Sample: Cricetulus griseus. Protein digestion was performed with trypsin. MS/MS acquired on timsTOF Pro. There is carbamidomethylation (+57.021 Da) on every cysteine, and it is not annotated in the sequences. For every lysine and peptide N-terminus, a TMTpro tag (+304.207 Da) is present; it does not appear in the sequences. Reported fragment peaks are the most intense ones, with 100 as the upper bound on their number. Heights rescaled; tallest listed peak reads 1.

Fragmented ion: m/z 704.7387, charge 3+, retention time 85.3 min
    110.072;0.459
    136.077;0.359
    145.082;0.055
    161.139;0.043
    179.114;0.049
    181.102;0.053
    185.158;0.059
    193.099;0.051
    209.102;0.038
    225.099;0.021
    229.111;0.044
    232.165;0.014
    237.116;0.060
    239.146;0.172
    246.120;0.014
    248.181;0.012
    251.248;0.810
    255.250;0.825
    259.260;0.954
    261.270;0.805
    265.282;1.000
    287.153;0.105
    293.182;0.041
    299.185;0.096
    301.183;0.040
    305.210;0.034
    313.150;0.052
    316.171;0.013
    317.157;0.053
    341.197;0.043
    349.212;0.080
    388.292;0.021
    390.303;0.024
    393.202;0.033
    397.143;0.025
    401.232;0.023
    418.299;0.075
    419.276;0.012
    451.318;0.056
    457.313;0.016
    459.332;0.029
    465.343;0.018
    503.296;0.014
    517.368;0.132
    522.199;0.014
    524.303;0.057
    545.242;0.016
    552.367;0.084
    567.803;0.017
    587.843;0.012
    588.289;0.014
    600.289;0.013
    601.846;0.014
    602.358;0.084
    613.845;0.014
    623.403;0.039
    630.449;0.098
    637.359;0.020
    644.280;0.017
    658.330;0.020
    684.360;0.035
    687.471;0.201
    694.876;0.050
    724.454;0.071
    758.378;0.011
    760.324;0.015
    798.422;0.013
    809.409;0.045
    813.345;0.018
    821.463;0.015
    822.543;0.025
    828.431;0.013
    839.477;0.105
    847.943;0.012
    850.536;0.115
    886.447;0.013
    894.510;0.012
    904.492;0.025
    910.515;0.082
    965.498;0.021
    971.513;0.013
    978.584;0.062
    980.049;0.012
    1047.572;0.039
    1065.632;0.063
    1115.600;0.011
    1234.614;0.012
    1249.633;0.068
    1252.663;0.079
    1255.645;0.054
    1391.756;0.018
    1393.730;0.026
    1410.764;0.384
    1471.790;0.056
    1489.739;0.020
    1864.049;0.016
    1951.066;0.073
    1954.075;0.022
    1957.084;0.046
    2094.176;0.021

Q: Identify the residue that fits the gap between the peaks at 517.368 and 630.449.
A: A difference of 113.081 is observed; it matches leucine or isoleucine (L/I), residue mass 113.084.

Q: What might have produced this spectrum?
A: IVIGYQSHADTATK - confident

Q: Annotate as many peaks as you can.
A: 451.318: y1 +K, 552.367: y2 +T, 623.403: y3 +A, 724.454: y4 +T, 839.477: y5 +D, 910.515: y6 +A, 1047.572: y7 +H, 567.803: y8²⁺ +S, 798.422: y12²⁺, 847.943: y13²⁺ +V, 418.299: b1 +I, 517.368: b2 +V, 630.449: b3 +I, 687.471: b4 +G, 850.536: b5 +Y, 978.584: b6 +Q, 1065.632: b7 +S, 601.846: b8²⁺ +H, 637.359: b9²⁺ +A, 694.876: b10²⁺ +D, 821.463: y5-H2O, 1471.790: b11-H2O, 390.303: a1, 822.543: a5, 110.072: imm. H, 136.077: imm. Y

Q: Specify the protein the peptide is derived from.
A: Eukaryotic translation initiation factor 4E (Eif4e, A0A9J7KDQ3), residues 197 to 210 (other genes whose proteins hold it: 3).

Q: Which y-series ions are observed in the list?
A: y1, y2, y3, y4, y5, y6, y7, y8, y12 and y13.